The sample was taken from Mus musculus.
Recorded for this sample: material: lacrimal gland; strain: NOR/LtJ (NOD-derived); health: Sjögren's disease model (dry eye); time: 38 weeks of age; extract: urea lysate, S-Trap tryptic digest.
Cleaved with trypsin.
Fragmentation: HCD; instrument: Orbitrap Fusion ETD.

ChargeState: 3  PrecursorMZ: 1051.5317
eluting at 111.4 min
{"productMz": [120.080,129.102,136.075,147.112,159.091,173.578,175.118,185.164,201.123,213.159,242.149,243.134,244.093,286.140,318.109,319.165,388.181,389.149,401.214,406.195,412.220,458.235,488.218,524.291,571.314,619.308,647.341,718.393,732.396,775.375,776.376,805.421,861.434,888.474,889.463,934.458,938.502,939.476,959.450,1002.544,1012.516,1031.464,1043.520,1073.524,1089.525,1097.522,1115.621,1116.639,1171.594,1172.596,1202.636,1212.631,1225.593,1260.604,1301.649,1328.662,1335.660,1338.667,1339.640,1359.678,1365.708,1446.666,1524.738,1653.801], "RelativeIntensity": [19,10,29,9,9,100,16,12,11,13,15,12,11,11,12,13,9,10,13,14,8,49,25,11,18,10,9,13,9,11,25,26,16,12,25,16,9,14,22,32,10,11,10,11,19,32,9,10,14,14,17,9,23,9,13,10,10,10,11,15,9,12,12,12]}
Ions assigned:
147.112 y1
319.165 y3
406.195 y4
647.341 y6
776.376 y7
889.463 y8
1002.544 y9
1115.621 y10
1365.708 y12
286.140 b3
488.218 b5
1446.666 b14
388.181 y4-H2O
1359.678 y25-H2O++
129.102 a2
318.109 internal GEM
389.149 internal GEMA
136.075 imm(Y)
Call: VGEMAPPNAYTVTDLVEYSIIIEQLSN(deam)GK [0.85]
Mods: deamidation on N27
Precursor error: +3.1 ppm
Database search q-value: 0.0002
Source protein: Dolichyl-diphosphooligosaccharide--protein glycosyltransferase 48 kDa subunit (Ddost, O54734)
Residues: 301-329
Organism: Mus musculus
Precursor neutral mass: 3151.573 Da
Residues whose order the peaks leave open: V1-E3, M4-A5, P6-D14, L15-E17, Y18-S19, Q24-L25, N27-G28